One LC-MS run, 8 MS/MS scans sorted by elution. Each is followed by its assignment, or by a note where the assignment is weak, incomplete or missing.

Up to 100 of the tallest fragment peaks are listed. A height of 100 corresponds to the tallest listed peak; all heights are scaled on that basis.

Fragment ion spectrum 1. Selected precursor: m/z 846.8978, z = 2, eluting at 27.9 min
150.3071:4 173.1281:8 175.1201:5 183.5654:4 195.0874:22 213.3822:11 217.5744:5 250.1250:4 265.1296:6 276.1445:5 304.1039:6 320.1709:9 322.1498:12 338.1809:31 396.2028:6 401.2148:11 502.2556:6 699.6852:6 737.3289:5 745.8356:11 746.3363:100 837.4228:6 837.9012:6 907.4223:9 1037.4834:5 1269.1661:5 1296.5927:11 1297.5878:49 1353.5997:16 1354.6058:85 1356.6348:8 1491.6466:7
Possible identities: {"TVHGPYENYQTPER as its M+2 isotope": "99%"}
Modified residues: none
Labelled peaks:
mz,ion
173.1281,a2
175.1201,y1
320.1709,b3-H2O
338.1809,b3
401.2148,y3
502.2556,y4
737.3289,y12-NH3^2+
745.8356,y12^2+
746.3363,y12^2+ isotope
907.4223,y7
1296.5927,y10
1297.5878,y10 isotope
1353.5997,y11
1354.6058,y11 isotope

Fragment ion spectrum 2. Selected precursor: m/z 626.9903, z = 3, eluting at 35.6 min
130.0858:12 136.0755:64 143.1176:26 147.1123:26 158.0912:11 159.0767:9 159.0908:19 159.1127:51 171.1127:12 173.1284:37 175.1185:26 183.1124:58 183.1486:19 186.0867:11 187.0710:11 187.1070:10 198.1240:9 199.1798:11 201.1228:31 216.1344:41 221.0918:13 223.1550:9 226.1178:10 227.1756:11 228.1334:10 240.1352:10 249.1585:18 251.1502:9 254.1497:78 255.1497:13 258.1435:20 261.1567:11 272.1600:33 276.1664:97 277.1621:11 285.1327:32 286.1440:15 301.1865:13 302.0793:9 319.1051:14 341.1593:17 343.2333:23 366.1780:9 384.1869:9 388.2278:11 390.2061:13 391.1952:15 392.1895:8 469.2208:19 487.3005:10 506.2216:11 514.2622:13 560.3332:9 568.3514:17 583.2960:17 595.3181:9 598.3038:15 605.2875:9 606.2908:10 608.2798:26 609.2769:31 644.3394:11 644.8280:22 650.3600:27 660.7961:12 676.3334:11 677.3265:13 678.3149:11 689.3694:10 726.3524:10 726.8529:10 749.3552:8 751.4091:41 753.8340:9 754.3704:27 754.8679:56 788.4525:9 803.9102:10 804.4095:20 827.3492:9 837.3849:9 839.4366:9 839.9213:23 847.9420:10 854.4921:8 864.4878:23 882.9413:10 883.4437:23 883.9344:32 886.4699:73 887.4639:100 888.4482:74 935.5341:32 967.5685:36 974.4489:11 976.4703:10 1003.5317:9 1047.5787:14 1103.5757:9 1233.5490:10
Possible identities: {"LSAVGYGESKPIATNN[Deamidated]TR": "85%", "LSAVGYGESKPIATN[Deamidated]NTR": "10%"}
The fragments leave the site open.
Modified residues: deamidation on N16
Labelled peaks, taking the likeliest candidate:
mz,ion
136.0755,Imm-Y
158.0912,y1-NH3
173.1284,a2
175.1185,y1
183.1124,b2-H2O
201.1228,b2
228.1334,internal AVG
240.1352,internal SAV-H2O
254.1497,b3-H2O
258.1435,internal SAV
272.1600,b3
276.1664,y2
391.1952,y3
606.2908,y5
644.8280,y12^2+
677.3265,y6
726.3524,y13^2+
726.8529,y13^2+ isotope
754.8679,y14^2+
804.4095,y15^2+
839.9213,y16^2+
883.4437,y17^2+
887.4639,y8

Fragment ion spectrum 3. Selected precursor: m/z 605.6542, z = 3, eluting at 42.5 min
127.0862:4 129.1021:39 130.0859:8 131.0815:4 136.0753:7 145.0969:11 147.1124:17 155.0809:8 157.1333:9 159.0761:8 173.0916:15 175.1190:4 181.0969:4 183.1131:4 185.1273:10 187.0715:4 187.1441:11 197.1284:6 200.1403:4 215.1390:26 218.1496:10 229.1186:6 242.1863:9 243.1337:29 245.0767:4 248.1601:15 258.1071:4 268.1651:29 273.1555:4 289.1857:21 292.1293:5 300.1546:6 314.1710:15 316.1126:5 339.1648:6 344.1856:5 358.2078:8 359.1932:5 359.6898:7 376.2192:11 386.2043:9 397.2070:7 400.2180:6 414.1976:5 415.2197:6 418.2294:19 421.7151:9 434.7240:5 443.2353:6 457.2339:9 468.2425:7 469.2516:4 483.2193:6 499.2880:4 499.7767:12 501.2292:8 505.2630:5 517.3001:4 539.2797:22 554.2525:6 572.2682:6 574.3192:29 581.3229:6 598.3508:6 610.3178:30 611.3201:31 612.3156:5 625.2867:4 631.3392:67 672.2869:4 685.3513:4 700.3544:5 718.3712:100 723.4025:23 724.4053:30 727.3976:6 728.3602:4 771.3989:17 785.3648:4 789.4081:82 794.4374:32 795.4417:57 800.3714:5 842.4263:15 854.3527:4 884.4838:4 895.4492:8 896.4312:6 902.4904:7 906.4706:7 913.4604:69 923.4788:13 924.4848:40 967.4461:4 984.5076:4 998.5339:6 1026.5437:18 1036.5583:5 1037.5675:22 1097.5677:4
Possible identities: {"LKQ[Deamidated]QVEDALASGGVEAAK": "50%", "LKQQ[Deamidated]VEDALASGGVEAAK": "50%"}
The fragments leave the site open.
Labelled peaks, taking the likeliest candidate:
mz,ion
129.1021,y1-H2O
130.0859,y1-NH3
131.0815,internal AS-CO
145.0969,y3^2+
147.1124,y1
157.1333,internal AL-CO
159.0761,internal AS
185.1273,internal AL
187.0715,internal DA
200.1403,y2-H2O
218.1496,y2
229.1186,internal VE
242.1863,b2
245.0767,internal ED
258.1071,internal Q[Deamidated]Q
289.1857,y3
300.1546,internal DAL
316.1126,internal EDA
359.6898,y8^2+
386.2043,y9-H2O^2+
400.2180,y4-H2O
418.2294,y4
421.7151,b7^2+
443.2353,y10-NH3^2+
457.2339,b8^2+
499.2880,b4
505.2630,b9-NH3^2+
517.3001,y5
574.3192,y6
581.3229,b5-NH3
598.3508,b5
612.3156,b12-H2O^2+
631.3392,y7
700.3544,y8-H2O
718.3712,y8
727.3976,b6
771.3989,y9-H2O
789.4081,y9
842.4263,b7
884.4838,y10-H2O
895.4492,b8-H2O
896.4312,b8-NH3
902.4904,y10
913.4604,b8
1026.5437,b9

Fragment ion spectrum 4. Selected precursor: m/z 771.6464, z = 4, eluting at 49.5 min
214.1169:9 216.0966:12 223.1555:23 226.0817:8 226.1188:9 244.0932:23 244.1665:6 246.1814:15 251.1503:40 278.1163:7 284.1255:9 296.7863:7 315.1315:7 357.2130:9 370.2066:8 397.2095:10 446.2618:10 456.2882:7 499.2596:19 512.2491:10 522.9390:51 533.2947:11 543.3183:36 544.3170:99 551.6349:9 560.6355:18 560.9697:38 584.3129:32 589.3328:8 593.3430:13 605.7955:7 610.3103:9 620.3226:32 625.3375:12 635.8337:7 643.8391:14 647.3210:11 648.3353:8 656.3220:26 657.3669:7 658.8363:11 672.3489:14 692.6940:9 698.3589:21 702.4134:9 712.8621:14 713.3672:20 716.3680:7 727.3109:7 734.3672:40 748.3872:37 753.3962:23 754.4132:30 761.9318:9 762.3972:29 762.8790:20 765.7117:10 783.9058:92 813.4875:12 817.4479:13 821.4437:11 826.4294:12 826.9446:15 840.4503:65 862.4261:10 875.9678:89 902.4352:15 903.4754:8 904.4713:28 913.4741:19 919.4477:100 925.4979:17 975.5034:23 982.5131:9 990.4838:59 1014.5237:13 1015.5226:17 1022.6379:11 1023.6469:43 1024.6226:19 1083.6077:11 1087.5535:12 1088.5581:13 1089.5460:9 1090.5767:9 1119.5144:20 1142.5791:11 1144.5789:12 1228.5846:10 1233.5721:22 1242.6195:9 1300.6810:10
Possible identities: {"HLTAGIIDEHSHIAALAVNEAGQNSSAEVK as its M+1 isotope": "99%"}
Modified residues: none
Labelled peaks:
mz,ion
214.1169,internal VN
216.0966,internal NE-CO
223.1555,a2
226.0817,internal NE-H2O
244.0932,internal NE
246.1814,y2
251.1503,b2
315.1315,internal NEA
357.2130,y3-H2O
446.2618,y4
499.2596,b14^3+
522.9390,b15^3+
533.2947,y5
560.6355,b16^3+
560.9697,b16^3+ isotope
584.3129,b17^3+
593.3430,b6
620.3226,y6
647.3210,b12-H2O^2+
656.3220,b12^2+
698.3589,b20^3+
712.8621,b13^2+
713.3672,b13^2+ isotope
734.3672,y7
748.3872,b14^2+
783.9058,b15^2+
821.4437,b8
840.4503,b16^2+
862.4261,y8
875.9678,b17^2+
919.4477,y9
925.4979,b18^2+
982.5131,b19^2+
990.4838,y10
1087.5535,b10
1088.5581,b10 isotope
1119.5144,y11
1233.5721,y12

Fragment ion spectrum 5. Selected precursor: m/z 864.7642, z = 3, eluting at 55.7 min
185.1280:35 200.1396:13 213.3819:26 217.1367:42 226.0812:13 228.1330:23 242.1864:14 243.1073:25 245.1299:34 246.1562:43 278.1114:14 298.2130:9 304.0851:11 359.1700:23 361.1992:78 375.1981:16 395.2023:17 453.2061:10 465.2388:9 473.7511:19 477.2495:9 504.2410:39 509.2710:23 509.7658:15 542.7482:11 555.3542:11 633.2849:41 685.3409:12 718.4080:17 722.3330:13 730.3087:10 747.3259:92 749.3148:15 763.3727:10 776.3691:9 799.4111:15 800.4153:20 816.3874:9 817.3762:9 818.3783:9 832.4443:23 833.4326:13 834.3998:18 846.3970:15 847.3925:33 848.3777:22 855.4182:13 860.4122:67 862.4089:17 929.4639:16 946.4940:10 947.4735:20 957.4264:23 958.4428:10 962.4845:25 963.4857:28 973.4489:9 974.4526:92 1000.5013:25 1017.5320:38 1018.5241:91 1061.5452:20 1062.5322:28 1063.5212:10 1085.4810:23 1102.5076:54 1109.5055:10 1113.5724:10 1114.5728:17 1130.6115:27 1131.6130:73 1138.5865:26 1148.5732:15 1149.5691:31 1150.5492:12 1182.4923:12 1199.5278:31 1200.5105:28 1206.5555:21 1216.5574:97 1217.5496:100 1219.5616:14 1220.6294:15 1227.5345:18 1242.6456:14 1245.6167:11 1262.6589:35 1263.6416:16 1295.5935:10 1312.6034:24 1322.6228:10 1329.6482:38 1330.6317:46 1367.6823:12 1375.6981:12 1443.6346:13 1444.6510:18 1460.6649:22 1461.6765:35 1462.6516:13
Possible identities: {"ALLKEYN[Deamidated]NAIMLNQNLNEEEAR as its M+1 isotope": "35%", "ALLKEYNNAIMLN[Deamidated]QNLNEEEAR as its M+1 isotope": "25%", "ALLKEYNN[Deamidated]AIMLNQNLNEEEAR as its M+1 isotope": "25%"}
Protein match: Cytochrome c, mono-and diheme variants (SAMN05192540_0922, A0A1H4KGI1)
Labelled peaks, taking the likeliest candidate:
mz,ion
185.1280,b2
200.1396,internal LN-CO
217.1367,internal IM-CO
228.1330,internal LN
242.1864,internal LK
243.1073,internal NQ
245.1299,internal IM
246.1562,y2
298.2130,b3
375.1981,y3
465.2388,b8-H2O^2+
504.2410,y4
509.7658,b9^2+
542.7482,y9-H2O^2+
555.3542,b5
633.2849,y5
718.4080,b6
722.3330,y12-NH3^2+
730.3087,y6-NH3
747.3259,y6
800.4153,b14-H2O^2+
833.4326,b7
860.4122,y7
929.4639,b8-H2O
947.4735,b8
957.4264,y8-NH3
974.4526,y8
1000.5013,b9-H2O
1018.5241,b9
1085.4810,y9-NH3
1102.5076,y9
1113.5724,b10-H2O
1114.5728,b10-NH3
1131.6130,b10
1199.5278,y10-NH3
1216.5574,y10
1245.6167,b11-NH3
1262.6589,b11
1312.6034,y11-NH3
1329.6482,y11
1443.6346,y12-NH3
1460.6649,y12
1461.6765,y12 isotope

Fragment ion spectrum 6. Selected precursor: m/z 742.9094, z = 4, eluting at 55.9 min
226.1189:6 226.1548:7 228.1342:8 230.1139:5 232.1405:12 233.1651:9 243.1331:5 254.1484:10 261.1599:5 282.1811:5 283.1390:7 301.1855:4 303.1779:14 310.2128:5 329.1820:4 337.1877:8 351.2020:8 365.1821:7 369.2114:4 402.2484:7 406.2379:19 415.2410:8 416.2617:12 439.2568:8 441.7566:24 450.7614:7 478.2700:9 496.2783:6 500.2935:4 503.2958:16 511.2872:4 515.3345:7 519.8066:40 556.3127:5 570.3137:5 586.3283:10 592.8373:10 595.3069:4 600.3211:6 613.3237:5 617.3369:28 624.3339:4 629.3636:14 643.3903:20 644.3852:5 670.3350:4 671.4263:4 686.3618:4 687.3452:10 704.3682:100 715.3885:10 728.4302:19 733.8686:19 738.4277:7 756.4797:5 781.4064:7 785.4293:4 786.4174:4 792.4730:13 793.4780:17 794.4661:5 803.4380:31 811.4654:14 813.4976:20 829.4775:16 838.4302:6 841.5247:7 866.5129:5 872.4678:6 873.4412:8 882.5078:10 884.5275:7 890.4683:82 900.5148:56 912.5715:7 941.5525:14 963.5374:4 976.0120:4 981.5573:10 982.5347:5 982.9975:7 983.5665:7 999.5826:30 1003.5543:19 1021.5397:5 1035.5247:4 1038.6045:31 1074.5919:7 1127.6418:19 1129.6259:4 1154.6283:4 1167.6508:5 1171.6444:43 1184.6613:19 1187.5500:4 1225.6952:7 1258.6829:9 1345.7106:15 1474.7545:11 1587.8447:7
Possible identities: {"KATVTGAVTAVQGPVLESSPAISVSNSLAGR as its M+1 isotope": "99%"}
Modified residues: none
Labelled peaks:
mz,ion
228.1342,internal VQ
230.1139,internal TGA
232.1405,y2
243.1331,internal LE
254.1484,internal GPV
282.1811,internal PAI
283.1390,internal QGP
301.1855,b3
303.1779,y3
310.2128,internal PVL
329.1820,internal VTGA
369.2114,internal SPAI
406.2379,b9-H2O^2+
415.2410,b9^2+
416.2617,y4
439.2568,internal PVLE
441.7566,b10-H2O^2+
450.7614,b10^2+
500.2935,b11^2+
503.2958,y5
586.3283,y12^2+
592.8373,b13^2+
613.3237,internal PVLESS
617.3369,y6
629.3636,b7
686.3618,y7-H2O
687.3452,y7-NH3
704.3682,y7
728.4302,b8
738.4277,b16-H2O^2+
785.4293,y8-H2O
786.4174,y8-NH3
803.4380,y8
811.4654,b9-H2O
829.4775,b9
873.4412,y9-NH3
882.5078,b10-H2O
890.4683,y9
900.5148,b10
976.0120,y20-H2O^2+
999.5826,b11
1003.5543,y10
1074.5919,y11
1127.6418,b12
1171.6444,y12
1184.6613,b13
1258.6829,y13
1345.7106,y14
1474.7545,y15
1587.8447,y16

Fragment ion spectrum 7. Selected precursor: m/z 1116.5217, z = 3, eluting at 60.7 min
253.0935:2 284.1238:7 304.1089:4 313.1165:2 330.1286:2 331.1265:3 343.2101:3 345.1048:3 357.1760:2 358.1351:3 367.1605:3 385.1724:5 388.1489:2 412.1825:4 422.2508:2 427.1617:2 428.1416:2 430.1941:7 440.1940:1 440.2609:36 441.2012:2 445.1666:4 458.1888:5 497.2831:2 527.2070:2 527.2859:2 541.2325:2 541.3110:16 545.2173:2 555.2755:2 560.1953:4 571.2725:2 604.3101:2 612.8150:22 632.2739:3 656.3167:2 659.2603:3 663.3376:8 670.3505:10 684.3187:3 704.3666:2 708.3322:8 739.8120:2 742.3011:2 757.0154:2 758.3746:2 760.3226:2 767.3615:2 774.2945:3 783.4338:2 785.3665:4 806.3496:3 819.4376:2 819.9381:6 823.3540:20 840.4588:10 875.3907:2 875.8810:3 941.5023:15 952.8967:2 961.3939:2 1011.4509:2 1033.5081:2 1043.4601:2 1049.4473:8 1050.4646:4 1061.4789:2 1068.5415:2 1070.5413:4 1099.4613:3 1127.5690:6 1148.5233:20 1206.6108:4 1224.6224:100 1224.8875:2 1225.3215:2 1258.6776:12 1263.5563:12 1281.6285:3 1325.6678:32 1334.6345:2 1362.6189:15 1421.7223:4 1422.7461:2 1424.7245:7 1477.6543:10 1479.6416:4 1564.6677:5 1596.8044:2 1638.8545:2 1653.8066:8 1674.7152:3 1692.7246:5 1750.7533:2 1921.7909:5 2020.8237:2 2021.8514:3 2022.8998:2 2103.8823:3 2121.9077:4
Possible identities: {"DDNLLHDPEVDVDSQGGDVTPGETGLETPPAR as its M+2 isotope": "99%"}
Modified residues: none
Labelled peaks:
mz,ion
253.0935,internal HD
284.1238,internal PGE
313.1165,internal DSQ-H2O
330.1286,internal DVD
331.1265,internal DSQ
343.2101,y3
345.1048,b3
358.1351,internal QGGD
385.1724,internal TPGE
388.1489,internal DSQG
412.1825,b7^2+
422.2508,y4-H2O
430.1941,a4
440.2609,y4
441.2012,internal DPEV
458.1888,b4
541.3110,y5
555.2755,y11-H2O^2+
571.2725,b5
604.3101,y12-NH3^2+
612.8150,y12^2+
632.2739,b11^2+
663.3376,y13^2+
670.3505,y6
704.3666,y14-NH3^2+
708.3322,b6
783.4338,y7
823.3540,b7
840.4588,y8
875.3907,b16^2+
941.5023,y9
952.8967,b18-NH3^2+
961.3939,b18^2+
1049.4473,b9
1061.4789,b20^2+
1070.5413,y10
1127.5690,y11
1148.5233,b10
1206.6108,y12-H2O
1224.6224,y12
1263.5563,b11
1325.6678,y13
1362.6189,b12
1424.7245,y14
1477.6543,b13
1564.6677,b14
1596.8044,y16
1653.8066,y17
1674.7152,b15-H2O
1692.7246,b15
1921.7909,b18
2103.8823,b20-H2O
2121.9077,b20

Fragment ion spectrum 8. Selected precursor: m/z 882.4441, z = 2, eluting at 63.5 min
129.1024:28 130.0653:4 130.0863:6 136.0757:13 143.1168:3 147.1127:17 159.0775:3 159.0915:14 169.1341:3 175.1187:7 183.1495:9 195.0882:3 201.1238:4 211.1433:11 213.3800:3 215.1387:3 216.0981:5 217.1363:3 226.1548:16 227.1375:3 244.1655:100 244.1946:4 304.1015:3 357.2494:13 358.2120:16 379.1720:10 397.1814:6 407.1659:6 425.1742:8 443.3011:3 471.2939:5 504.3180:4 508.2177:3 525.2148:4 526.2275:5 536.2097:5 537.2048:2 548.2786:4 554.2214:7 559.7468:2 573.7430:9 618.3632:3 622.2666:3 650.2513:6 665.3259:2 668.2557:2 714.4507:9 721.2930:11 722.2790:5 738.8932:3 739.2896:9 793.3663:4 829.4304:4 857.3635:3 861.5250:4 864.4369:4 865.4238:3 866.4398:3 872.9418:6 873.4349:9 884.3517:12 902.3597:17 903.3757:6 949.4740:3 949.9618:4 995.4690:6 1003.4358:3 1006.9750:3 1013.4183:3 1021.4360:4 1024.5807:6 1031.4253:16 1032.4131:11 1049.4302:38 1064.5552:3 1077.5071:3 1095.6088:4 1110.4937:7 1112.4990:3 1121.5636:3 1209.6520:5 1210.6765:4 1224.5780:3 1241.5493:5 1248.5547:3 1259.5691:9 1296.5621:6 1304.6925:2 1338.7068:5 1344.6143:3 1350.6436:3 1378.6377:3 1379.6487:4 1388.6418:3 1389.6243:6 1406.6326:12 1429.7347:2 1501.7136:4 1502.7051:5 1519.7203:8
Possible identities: {"ETGHENAYFPLFIPK as its M+1 isotope": "99%"}
Modified residues: none
Labelled peaks:
mz,ion
129.1024,y1-H2O
130.0863,y1-NH3
136.0757,Imm-Y
147.1127,y1
159.0775,internal TG
183.1495,internal PL-CO
195.0882,internal GH
211.1433,internal PL
226.1548,y2-H2O
227.1375,y2-NH3
244.1655,y2
357.2494,y3
358.2120,internal FPL
397.1814,a4
407.1659,b4-H2O
425.1742,b4
471.2939,internal PLFI
504.3180,y4
525.2148,b9^2+
526.2275,a5
536.2097,b5-H2O
554.2214,b5
573.7430,b10^2+
650.2513,b6-H2O
668.2557,b6
714.4507,y6
721.2930,b7-H2O
722.2790,b7-NH3
739.2896,b7
861.5250,y7
872.9418,precursor-H2O^2+
873.4349,precursor-NH3^2+
884.3517,b8-H2O
902.3597,b8
1021.4360,a9
1024.5807,y8
1031.4253,b9-H2O
1032.4131,b9-NH3
1049.4302,b9
1095.6088,y9
1209.6520,y10
1241.5493,b11-H2O
1259.5691,b11
1338.7068,y11
1378.6377,a12
1379.6487,a12 isotope
1388.6418,b12-H2O
1389.6243,b12-NH3
1406.6326,b12
1501.7136,b13-H2O
1502.7051,b13-NH3
1519.7203,b13

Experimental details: Source organism: Maribacter sp. MAR_2009_72. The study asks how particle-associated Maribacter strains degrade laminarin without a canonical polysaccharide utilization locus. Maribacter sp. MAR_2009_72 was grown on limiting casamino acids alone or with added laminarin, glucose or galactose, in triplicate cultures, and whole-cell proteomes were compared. Sample conditions: strain: MAR_2009_72 (DSM 29384); material: cells; medium: HaHa_100V with 0.3 g/L casamino acids; treatment: galactose; dose: 2 g/L; time: harvest at OD600 0.25. For digestion, trypsin was used. Measured on Q Exactive HF (HCD).